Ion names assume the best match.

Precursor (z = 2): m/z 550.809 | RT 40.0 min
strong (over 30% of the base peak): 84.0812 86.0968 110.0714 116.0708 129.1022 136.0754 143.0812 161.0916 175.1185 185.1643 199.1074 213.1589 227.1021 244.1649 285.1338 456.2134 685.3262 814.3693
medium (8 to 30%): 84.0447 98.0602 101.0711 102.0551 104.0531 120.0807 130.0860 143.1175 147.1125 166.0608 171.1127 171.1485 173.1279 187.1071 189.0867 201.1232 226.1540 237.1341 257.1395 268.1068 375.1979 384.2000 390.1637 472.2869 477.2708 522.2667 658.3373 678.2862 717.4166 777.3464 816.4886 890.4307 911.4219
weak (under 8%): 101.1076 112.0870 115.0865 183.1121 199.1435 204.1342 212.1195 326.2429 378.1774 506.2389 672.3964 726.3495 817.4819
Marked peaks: 147.1125 (y1 +K), 244.1649 (y2 +P), 717.4166 (y7), 816.4886 (y8 +V), 477.2708 (y9(2+) +H), 285.1338 (b2 +FH), 384.2000 (b3 +V), 129.1022 (y1-H2O), 130.0860 (y1-NH3), 226.1540 (y2-H2O), 726.3495 (b7-H2O), 257.1395 (a2), 84.0812 (immonium K-NH3), 86.0968 (immonium L/I), 101.1076 (immonium K), 110.0714 (immonium H), 120.0807 (immonium F)
Leading candidate: FHVATSTLPK (prob. 99%)
Modified residues: none; Chemical formula: C51H81N13O14; Calculated mass: 1099.6026 Da; Share of listed intensity explained: 38%; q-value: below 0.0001; Measured neutral mass: 1099.603 Da

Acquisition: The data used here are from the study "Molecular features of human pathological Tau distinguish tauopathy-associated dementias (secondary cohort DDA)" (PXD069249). The specimen is from Homo sapiens. Conditions of this sample: material: brain tissue, Brodmann area 39; extract: sarkosyl-insoluble fraction; clinical group: progressive supranuclear palsy. Protein cleavage by trypsin. Precursors were fragmented using HCD; instrument: Q Exactive HF.